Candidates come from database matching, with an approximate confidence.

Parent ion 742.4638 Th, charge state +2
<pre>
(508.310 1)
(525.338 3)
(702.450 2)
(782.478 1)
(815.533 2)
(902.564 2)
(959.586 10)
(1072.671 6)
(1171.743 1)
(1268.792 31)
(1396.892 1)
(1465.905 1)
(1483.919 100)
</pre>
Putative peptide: SKPVLGSIIK[hydroxyisobutyryl]SLR (probable)
Mods: hydroxyisobutyrylation on K10 | Error: -0.2 ppm | Intensity explained: 99% | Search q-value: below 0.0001 | Source protein: Phenylalanine-4-hydroxylase (Pah, P16331) | Position in protein: 87-99 | Taxon: Mus musculus | Neutral mass: 1482.913 Da
Fragment assignments: 508.310 (b(5)-NH3), 525.338 (b(5)), 702.450 (y(5)), 782.478 (b(8)), 815.533 (y(6)), 902.564 (y(7)), 959.586 (y(8)), 1072.671 (y(9)), 1171.743 (y(10)), 1268.792 (y(11)), 1396.892 (y(12)), 1483.919 (precursor)

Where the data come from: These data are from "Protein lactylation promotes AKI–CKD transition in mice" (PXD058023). Origin (species): Mus musculus. The proteins were cleaved with trypsin. Mass spectrometer used: timsTOF Pro. Processing: isotope clusters collapsed and converted to charge 1; other peaks left as measured.